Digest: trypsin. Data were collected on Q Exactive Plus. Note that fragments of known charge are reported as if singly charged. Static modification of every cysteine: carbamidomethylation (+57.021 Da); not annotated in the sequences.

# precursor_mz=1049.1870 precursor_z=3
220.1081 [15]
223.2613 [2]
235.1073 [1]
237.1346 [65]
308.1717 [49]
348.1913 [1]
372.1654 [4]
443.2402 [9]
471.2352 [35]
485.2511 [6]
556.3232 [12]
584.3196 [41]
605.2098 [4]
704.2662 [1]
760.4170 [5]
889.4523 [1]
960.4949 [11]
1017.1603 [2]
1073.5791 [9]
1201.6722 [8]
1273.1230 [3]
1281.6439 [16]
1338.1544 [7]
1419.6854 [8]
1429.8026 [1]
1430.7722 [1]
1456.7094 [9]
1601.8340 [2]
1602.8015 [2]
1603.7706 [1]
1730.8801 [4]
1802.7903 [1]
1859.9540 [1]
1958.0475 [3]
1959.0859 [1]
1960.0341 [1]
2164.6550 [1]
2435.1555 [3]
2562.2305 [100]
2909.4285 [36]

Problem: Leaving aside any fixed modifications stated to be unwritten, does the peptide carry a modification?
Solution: No modifications to list.

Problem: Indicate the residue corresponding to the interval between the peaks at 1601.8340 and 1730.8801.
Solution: The two peaks differ by 129.0461; this matches glutamate (E), residue mass 129.0426.

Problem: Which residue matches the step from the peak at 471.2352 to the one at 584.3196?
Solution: Difference 113.0844, in line with leucine or isoleucine (L/I) (residue mass 113.0841).

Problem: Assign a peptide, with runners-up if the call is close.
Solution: VHAYLPTCMDVKEGDEVKIAECRPLSK
ID confidence: 99%

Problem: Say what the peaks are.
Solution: 235.1073: internal AY, 237.1346: b2, 308.1717: b3, 348.1913: internal AYL, 372.1654: internal HAY, 443.2402: a4, 471.2352: b4, 485.2511: internal HAYL, 556.3232: a5, 584.3196: b5, 605.2098: internal PTCMD, 760.4170: y6, 889.4523: y7, 960.4949: y8, 1073.5791: y9, 1201.6722: y10, 1273.1230: y22-NH3(2+), 1338.1544: y23(2+), 1419.6854: y24(2+), 1456.7094: b25(2+), 1601.8340: y14, 1730.8801: y15, 1958.0475: y17, 2562.2305: y22, 2909.4285: y25

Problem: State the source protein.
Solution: Small ribosomal subunit protein uS17 (rps17p, A0A060HH64), residues 70 to 96.